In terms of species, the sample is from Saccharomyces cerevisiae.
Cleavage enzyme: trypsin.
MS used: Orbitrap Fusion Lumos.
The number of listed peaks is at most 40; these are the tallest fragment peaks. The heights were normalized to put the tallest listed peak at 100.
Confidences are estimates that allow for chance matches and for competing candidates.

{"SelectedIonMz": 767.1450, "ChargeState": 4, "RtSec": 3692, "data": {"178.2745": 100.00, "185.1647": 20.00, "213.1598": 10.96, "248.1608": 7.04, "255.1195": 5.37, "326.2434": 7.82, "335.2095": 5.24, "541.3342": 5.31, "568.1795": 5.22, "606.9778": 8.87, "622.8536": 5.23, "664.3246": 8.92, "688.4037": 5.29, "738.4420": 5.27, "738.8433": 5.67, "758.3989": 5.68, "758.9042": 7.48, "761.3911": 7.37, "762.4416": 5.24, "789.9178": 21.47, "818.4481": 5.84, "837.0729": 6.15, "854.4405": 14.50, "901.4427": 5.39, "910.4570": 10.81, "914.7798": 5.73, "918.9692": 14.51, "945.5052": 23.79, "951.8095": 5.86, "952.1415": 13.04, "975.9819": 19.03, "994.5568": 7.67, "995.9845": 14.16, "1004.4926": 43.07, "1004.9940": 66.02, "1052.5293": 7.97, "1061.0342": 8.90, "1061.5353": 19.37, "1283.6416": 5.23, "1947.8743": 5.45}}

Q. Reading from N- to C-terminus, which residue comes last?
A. Lysine (K)

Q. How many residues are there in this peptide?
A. Peptide length = 26 residues.

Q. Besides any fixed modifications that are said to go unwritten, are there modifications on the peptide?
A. No, none.

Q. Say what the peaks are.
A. 185.1647 (a2+), 213.1598 (b2+), 248.1608 (y2+), 326.2434 (b3+), 541.3342 (b5+), 622.8536 (y10++), 688.4037 (b6+), 738.4420 (y6+), 789.9178 (y13++), 854.4405 (y14++), 945.5052 (b8+), 951.8095 (y24+++), 952.1415 (y24+++ M+1), 975.9819 (y16++), 994.5568 (y8+), 995.9845 (y17-NH3++), 1004.4926 (y17++), 1004.9940 (y17++ M+1), 1052.5293 (y18-NH3++), 1061.0342 (y18++), 1061.5353 (y18++ M+1)

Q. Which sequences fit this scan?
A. LVLSQFEQLGDQENGYHIQQTYLITK
Posterior probability: 0.99

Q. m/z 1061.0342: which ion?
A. Assignment for m/z 1061.0342: y18++, i.e. the last 18 residues (LGDQENGYHIQQTYLITK), charge 2+.